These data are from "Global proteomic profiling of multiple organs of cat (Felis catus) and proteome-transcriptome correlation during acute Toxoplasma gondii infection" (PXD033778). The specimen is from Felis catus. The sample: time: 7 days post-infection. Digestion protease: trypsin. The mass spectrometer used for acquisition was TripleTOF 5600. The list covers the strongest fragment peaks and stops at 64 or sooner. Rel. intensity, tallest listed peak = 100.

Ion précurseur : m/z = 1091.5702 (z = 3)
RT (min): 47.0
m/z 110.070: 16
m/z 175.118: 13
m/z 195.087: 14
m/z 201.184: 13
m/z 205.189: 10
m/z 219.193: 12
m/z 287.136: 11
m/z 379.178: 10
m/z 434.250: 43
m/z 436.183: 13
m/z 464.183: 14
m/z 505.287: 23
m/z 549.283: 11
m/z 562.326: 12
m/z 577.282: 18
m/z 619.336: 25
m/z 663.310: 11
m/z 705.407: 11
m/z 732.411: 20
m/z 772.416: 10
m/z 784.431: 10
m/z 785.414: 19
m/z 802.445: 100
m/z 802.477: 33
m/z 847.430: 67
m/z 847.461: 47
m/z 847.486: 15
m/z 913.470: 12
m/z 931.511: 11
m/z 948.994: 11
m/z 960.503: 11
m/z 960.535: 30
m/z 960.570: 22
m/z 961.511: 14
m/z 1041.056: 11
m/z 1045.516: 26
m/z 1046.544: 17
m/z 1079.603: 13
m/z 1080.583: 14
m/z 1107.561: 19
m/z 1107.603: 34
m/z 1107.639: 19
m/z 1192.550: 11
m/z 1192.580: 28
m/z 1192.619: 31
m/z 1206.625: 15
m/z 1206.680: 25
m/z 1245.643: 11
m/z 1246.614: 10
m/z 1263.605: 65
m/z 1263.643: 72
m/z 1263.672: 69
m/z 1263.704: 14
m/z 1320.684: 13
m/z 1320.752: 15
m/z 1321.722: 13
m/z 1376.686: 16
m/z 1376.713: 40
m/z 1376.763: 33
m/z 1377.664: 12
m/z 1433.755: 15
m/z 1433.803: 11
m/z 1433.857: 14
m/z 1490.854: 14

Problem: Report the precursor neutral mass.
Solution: 3271.689 Da, found by subtracting 1.00728 from the m/z and multiplying the difference by 3.

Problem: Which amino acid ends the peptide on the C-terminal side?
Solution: Arginine, symbol R.

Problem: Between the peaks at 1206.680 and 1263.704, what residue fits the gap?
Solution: Gap: 57.024 | Match: glycine (G) | Residue mass: 57.021

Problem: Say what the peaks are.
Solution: y8 at 802.445, y12 at 1263.643, b6 at 847.461, b1 at 434.250, y13 at 1376.713, b8 at 1107.603, b7 at 960.535, y11 at 1192.580, y10 at 1045.516, b9 at 1206.680, b4 at 619.336, b2 at 505.287, b5 at 732.411, y8-NH3 at 785.414, imm. H at 110.070, int(GH) at 195.087, b10 at 1263.704, y1 at 175.118, a8 at 1079.603, b11 at 1320.684, y9-H2O at 913.470, b17++ at 948.994, b19++ at 1041.056, y12-H2O at 1245.643, b12 at 1433.803, y8-H2O at 784.431, y12-NH3 at 1246.614

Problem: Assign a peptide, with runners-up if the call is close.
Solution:
1. (+304.21)-EAGGIDLFVGGIGPDGHIAFNEPGSSLVSR | 0.99

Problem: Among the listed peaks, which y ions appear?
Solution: y1, y8, y10, y11, y12 and y13.

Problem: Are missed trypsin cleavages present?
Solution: Zero missed sites.

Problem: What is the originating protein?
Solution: Glucosamine-6-phosphate isomerase (GNPDA2, A0ABI7XUD9), residues 127 to 156.